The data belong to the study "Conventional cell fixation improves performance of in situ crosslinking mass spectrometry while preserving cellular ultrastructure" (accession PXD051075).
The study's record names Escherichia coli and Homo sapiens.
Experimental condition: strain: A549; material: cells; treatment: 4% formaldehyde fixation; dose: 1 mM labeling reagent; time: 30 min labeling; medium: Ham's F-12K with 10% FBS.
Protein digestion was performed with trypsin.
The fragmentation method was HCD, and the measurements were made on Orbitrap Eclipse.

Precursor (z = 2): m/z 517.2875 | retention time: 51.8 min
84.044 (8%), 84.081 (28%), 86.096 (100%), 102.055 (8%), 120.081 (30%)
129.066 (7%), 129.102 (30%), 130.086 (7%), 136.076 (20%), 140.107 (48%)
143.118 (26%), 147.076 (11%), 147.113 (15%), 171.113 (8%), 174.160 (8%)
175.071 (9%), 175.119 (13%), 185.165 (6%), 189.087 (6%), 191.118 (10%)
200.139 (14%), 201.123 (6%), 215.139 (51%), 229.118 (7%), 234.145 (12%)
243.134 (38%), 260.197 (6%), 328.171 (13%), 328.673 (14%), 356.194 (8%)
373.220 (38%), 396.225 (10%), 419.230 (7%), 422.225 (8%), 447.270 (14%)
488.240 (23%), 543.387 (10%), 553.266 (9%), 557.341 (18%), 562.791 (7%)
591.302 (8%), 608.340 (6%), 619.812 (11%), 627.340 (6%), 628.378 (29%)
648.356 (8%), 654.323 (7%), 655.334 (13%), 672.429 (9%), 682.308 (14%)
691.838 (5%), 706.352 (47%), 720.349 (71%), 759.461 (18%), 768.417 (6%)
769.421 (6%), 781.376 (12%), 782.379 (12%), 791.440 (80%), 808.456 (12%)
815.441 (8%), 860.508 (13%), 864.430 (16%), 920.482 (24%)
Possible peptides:
* IEYAK[+56.0262]PTR (confidence 90%)
Mods: propionylation on K5
Error: +0.0 ppm
Share of listed intensity explained: 39%
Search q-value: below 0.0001
Protein match: Heterogeneous nuclear ribonucleoprotein L (HNRNPL, P14866)
Protein's organism: Homo sapiens
Residues whose order the peaks leave open: P6-T7
Annotation:
84.044 (8%) = immonium E-H2O, 84.081 (28%) = ?, 86.096 (100%) = immonium L/I, 102.055 (8%) = immonium E, 120.081 (30%) = ?
129.066 (7%) = ?, 129.102 (30%) = ?, 130.086 (7%) = ?, 136.076 (20%) = immonium Y, 140.107 (48%) = ?
143.118 (26%) = ?, 147.076 (11%) = ?, 147.113 (15%) = ?, 171.113 (8%) = ?, 174.160 (8%) = ?
175.071 (9%) = ?, 175.119 (13%) = y(1), 185.165 (6%) = ?, 189.087 (6%) = ?, 191.118 (10%) = ?
200.139 (14%) = ?, 201.123 (6%) = ?, 215.139 (51%) = a(2), 229.118 (7%) = ?, 234.145 (12%) = ?
243.134 (38%) = b(2), 260.197 (6%) = ?, 328.171 (13%) = ?, 328.673 (14%) = ?, 356.194 (8%) = y(3)-NH3
373.220 (38%) = y(3), 396.225 (10%) = y(6)++, 419.230 (7%) = internal YAK[+56.0262], 422.225 (8%) = ?, 447.270 (14%) = ?
488.240 (23%) = ?, 543.387 (10%) = ?, 553.266 (9%) = ?, 557.341 (18%) = y(4), 562.791 (7%) = ?
591.302 (8%) = ?, 608.340 (6%) = ?, 619.812 (11%) = ?, 627.340 (6%) = ?, 628.378 (29%) = y(5)
648.356 (8%) = ?, 654.323 (7%) = ?, 655.334 (13%) = ?, 672.429 (9%) = ?, 682.308 (14%) = ?
691.838 (5%) = ?, 706.352 (47%) = ?, 720.349 (71%) = ?, 759.461 (18%) = ?, 768.417 (6%) = ?
769.421 (6%) = ?, 781.376 (12%) = ?, 782.379 (12%) = ?, 791.440 (80%) = y(6), 808.456 (12%) = ?
815.441 (8%) = ?, 860.508 (13%) = ?, 864.430 (16%) = ?, 920.482 (24%) = y(7)